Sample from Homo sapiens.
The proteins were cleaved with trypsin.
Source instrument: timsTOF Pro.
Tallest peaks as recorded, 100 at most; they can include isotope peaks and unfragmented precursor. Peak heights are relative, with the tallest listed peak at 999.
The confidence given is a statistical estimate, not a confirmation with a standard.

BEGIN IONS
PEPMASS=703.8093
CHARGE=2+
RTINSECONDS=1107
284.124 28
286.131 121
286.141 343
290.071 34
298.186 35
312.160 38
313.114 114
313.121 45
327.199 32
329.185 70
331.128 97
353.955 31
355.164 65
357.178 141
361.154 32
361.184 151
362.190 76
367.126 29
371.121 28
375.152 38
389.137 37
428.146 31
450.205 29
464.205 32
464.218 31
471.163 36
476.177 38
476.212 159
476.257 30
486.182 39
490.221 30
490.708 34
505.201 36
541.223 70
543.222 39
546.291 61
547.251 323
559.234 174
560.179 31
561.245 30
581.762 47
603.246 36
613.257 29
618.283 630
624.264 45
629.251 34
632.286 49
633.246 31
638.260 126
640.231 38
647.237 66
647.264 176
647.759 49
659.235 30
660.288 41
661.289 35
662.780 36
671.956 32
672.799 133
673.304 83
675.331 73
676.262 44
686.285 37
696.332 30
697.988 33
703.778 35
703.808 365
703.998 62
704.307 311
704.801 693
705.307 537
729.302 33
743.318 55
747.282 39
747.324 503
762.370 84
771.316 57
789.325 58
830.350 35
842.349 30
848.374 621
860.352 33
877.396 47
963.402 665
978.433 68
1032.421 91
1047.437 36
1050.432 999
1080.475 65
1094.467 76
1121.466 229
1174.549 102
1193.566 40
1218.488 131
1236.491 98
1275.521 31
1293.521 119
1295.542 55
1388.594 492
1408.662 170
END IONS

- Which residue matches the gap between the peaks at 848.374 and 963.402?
  The step is 115.028; aspartate (D) has residue mass 115.027 and matches it.

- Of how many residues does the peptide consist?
  14 residues.

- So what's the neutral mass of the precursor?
  Neutral mass: 1405.604 Da; formula: (m/z − 1.00728) × 2.

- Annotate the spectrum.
  y3 +GER at 361.184, y4 +D at 476.212, y5 +A at 547.251, y6 +A at 618.283, y7 +E at 747.324, y8 +T at 848.374, y9 +D at 963.402, y10 +S at 1050.432, y11 +A at 1121.466, y11^2 at 561.245, y12 +D at 1236.491, y13 +G at 1293.521, y13^2 at 647.264, b3 +LGD at 286.141, b4 +A at 357.178, b6 +SD at 559.234, b7 +T at 660.288, b8 +E at 789.325, b9 +A at 860.352, y8-H2O at 830.350, y10-H2O at 1032.421, y12-H2O at 1218.488, y13-H2O at 1275.521, y13-H2O^2 at 638.260, b6-H2O at 541.223, b8-H2O at 771.316, b9-H2O at 842.349, a4 at 329.185, a7 at 632.286, p^2 at 703.808, int GDAS at 331.128, int ASDT at 375.152, y3 isotope at 362.190, b7 isotope at 661.289, p^2 isotope at 704.307

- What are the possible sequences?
  LGDASDTEAADGER
ID confidence: 0.99

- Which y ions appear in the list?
  y3, y4, y5, y6, y7, y8, y9, y10, y11, y12 and y13.